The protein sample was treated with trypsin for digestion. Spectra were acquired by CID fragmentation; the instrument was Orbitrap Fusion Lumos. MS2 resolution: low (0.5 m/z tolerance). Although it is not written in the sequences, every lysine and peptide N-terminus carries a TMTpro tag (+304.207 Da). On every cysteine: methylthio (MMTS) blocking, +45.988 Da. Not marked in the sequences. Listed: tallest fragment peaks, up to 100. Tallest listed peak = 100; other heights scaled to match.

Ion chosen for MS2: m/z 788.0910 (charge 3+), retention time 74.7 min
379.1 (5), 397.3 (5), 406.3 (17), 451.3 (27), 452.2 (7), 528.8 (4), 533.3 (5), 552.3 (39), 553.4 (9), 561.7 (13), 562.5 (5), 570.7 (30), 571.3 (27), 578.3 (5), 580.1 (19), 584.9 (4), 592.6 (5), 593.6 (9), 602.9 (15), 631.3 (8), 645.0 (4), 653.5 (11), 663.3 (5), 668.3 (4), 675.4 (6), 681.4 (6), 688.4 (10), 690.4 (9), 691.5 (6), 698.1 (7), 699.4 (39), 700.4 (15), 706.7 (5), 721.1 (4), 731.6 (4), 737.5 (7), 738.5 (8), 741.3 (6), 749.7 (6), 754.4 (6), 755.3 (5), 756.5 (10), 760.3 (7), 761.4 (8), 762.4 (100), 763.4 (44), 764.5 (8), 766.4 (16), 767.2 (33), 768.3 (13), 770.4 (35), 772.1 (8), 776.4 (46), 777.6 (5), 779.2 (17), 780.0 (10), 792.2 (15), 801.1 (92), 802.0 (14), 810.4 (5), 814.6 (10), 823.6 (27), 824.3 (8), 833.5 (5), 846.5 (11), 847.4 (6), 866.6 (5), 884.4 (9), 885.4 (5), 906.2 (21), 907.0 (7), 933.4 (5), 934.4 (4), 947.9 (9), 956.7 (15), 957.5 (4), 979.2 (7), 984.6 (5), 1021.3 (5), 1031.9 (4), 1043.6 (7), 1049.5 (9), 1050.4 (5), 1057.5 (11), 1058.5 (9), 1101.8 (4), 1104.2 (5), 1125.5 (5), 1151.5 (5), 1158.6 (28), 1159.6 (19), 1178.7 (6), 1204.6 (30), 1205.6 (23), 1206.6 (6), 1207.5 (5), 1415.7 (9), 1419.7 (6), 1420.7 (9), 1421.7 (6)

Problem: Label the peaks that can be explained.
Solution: b4 at 762.4, y12++ at 801.1, b4 13C at 763.4, y3 at 699.4, y2 at 552.3, b8-H2O++ at 570.7, y8 at 1204.6, b8 at 1158.6, y1 at 451.3, b13-H2O++ at 823.6, y8 13C at 1205.6, b14++ at 906.2, b8 13C at 1159.6, b8++ at 580.1, b1 at 406.3, y3 13C at 700.4, y8++ at 602.9, b15++ at 956.7, y4 at 846.5, y9++ at 653.5, b7 at 1057.5, y2 13C at 553.4, b3 at 631.3, y15++ at 979.2, y1 13C at 452.2, y4 13C at 847.4, y3-H2O at 681.4, y13++ at 866.6

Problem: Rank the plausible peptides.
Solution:
#1 TPQMPPTTPSSSFFTK, probability 99%